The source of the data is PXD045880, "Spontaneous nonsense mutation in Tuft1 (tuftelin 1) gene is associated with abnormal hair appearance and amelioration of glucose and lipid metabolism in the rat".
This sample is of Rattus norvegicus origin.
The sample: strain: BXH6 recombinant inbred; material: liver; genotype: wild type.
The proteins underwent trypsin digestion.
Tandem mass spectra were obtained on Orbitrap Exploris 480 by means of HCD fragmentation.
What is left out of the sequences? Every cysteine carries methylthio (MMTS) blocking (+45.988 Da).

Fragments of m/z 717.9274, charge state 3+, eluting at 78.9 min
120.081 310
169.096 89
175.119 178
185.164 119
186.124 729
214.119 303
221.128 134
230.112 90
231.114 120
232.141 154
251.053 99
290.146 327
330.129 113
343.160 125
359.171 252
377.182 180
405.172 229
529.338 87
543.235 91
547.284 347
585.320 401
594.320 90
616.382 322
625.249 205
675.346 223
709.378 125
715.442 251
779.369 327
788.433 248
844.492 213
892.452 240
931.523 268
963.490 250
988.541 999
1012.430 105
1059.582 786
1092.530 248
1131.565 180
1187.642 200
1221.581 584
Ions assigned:
m/z 175.119: y(1)
m/z 290.146: y(2)
m/z 1012.430: y(8)
m/z 625.249: y(17) 3+
m/z 251.053: a(2)
m/z 120.081: imm F
Candidates, best first:
  ECPSDECGAGVFM[+15.9949]GSHFDR, probability 0.60